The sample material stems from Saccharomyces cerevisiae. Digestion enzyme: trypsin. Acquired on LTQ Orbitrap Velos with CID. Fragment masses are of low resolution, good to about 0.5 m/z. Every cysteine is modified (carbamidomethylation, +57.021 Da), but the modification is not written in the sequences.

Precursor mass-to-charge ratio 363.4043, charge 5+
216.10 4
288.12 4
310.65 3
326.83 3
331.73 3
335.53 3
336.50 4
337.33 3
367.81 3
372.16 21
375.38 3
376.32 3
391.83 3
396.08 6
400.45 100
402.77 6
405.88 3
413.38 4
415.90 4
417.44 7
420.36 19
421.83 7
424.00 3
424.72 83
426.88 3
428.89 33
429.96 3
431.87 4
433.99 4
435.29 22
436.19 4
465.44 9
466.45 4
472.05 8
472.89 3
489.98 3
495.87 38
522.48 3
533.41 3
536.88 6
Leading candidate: TNLANNKKPEKEASLR (high)
Mass error: -0.1 ppm
Bond coverage: 5 of 15
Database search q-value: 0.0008
Protein's organism: Saccharomyces cerevisiae
Measured neutral mass: 1811.985 Da
Order not shown by the fragments: T1-N2, N5-K8, P9-A13, S14-R16
Peak labels: 375.38 y3, 465.44 y8²⁺, 472.05 y12³⁺, 495.87 y13³⁺, 216.10 b2, 400.45 b4, 372.16 a4